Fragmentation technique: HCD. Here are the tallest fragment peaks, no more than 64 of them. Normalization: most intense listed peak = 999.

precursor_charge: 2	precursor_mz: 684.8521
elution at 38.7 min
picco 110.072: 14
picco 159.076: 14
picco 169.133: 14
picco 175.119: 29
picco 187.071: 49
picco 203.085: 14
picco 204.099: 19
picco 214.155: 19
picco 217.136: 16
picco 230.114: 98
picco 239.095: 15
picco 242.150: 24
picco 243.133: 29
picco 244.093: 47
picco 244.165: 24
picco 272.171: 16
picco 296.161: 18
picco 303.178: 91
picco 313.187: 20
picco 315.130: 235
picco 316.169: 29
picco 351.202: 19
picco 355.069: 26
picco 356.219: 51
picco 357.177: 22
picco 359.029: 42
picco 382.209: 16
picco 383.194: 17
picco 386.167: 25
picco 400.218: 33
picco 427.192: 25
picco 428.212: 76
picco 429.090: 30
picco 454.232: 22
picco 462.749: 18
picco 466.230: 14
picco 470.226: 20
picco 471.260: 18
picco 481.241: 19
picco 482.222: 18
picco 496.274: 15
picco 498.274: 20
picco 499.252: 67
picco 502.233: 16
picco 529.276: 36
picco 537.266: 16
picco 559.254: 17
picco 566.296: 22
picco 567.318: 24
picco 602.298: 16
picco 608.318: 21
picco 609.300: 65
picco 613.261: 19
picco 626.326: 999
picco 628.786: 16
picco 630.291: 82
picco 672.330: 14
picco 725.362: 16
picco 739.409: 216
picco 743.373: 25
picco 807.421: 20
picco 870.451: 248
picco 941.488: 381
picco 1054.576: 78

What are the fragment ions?
m/z 175.119: y1 +R
m/z 303.178: y2 +Q
m/z 529.276: y4 +PE
m/z 626.326: y5 +P
m/z 739.409: y6 +L
m/z 870.451: y7 +M
m/z 941.488: y8 +A
m/z 1054.576: y9 +I
m/z 187.071: b2 +AD
m/z 315.130: b3 +Q
m/z 428.212: b4 +I
m/z 499.252: b5 +A
m/z 630.291: b6 +M
m/z 743.373: b7 +L
m/z 608.318: y5-18
m/z 609.300: y5-17
m/z 481.241: b5-18
m/z 482.222: b5-17
m/z 613.261: b6-17
m/z 725.362: b7-18
m/z 159.076: a2
m/z 400.218: a4
m/z 602.298: a6
m/z 203.085: internal AM
m/z 214.155: internal QI-28
m/z 242.150: internal QI
m/z 244.093: internal DQ
m/z 313.187: internal QIA
m/z 316.169: internal IAM
m/z 357.177: internal DQI

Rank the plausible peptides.
ADQIAMLPPEQR (confidence 99%)

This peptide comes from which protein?
Cleavage stimulation factor subunit 2 (CSTF2, P33240), residues 549 to 560; the same sequence is also encoded elsewhere (other genes: 1).

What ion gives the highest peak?
Ion: y5. m/z: 626.326. Corresponds to the last 5 residues (PPEQR), charge 1+.